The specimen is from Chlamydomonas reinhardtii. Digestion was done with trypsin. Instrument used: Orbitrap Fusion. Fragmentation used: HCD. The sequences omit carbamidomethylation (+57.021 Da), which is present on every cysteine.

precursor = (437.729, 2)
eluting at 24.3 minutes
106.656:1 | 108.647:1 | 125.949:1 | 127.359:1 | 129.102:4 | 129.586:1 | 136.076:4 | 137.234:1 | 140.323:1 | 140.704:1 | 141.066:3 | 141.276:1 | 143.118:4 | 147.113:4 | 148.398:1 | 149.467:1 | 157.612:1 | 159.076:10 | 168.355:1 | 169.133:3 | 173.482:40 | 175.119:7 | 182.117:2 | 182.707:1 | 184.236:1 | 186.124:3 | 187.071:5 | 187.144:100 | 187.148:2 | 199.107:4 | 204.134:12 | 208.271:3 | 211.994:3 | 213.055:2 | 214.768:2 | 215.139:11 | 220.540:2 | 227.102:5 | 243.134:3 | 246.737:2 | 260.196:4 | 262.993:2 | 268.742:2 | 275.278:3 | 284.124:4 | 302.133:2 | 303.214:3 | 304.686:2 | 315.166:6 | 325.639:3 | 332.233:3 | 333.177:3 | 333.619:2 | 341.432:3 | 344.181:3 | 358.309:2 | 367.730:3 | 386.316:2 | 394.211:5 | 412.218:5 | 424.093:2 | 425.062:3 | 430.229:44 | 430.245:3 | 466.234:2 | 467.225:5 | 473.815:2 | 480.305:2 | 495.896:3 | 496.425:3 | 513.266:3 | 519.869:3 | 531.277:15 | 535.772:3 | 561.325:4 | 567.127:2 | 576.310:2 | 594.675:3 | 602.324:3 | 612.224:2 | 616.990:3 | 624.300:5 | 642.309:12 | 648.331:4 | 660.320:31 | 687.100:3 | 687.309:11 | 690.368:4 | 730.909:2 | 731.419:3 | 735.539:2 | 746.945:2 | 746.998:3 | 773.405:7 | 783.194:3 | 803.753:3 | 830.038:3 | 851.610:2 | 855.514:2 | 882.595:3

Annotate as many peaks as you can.
147.113  y1
204.134  y2
333.177  y3
430.229  y4
531.277  y5
660.320  y6
773.405  y7
215.139  b2
344.181  b3
129.102  y1-H2O
186.124  y2-H2O
315.166  y3-H2O
412.218  y4-H2O
513.266  y5-H2O
642.309  y6-H2O
187.144  a2
159.076  int. EG-CO
187.071  int. EG
199.107  int. TP
227.102  int. PE
243.134  int. LE
284.124  int. PEG

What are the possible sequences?
- TLETPEGK | very strong

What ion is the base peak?
You are looking at a2 at m/z 187.144, which corresponds to the first 2 residues (TL), charge 1+, minus CO.